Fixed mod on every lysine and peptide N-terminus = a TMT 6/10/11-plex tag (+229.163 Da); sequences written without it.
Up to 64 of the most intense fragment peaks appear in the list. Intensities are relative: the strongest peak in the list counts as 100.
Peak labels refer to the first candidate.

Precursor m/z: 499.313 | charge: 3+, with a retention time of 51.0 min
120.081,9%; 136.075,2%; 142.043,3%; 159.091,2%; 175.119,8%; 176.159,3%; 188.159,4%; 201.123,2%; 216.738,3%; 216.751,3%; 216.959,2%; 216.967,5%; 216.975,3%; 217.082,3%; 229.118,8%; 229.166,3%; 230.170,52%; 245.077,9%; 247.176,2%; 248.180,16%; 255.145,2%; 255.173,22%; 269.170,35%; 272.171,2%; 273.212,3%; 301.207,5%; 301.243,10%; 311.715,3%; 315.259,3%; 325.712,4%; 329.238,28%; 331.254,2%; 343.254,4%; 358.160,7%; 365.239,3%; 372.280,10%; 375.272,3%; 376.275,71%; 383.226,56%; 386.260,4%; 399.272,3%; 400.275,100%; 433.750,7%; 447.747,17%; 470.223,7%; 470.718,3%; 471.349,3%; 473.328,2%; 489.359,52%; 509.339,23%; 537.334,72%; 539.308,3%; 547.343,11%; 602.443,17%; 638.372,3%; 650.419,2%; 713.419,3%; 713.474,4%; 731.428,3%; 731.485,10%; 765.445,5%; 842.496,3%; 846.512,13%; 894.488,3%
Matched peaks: 201.123 internal-ID-CO, 217.082 internal-DE-CO, 229.118 internal-ID, 230.170 tag ion, 245.077 internal-DE, 269.170 b3(2+), 301.243 a1, 325.712 b4(2+), 329.238 b1, 358.160 internal-IDE, 372.280 a2, 376.275 y1, 383.226 b5(2+), 400.275 b2, 447.747 b6(2+), 471.349 y2-H2O, 489.359 y2, 509.339 a3, 537.334 b3, 602.443 y3, 650.419 b4, 713.474 y4-H2O, 731.485 y4, 765.445 b5, 846.512 y5, 894.488 b6
Best candidate: VAHIDELIK - 0.99
PTMs: only the fixed ones
Monoisotopic mass: 1494.9176 Da
Intensity explained: 78%
Backbone bonds with an ion: 8 of 8
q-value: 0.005
Protein match: Hemocyanin type 1 (A0A7R6RYX0)
Measured neutral mass: 1494.917 Da

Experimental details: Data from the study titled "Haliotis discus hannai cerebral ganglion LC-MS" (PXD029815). The sample originates from Haliotis discus hannai. Experimental condition: run type: fraction series; material: cerebral ganglion; time of day: 00:00 (group D) and 12:00 (group L) mixed in TMT set. Protein digestion was performed with trypsin. Instrument and fragmentation method: LTQ FT, HCD.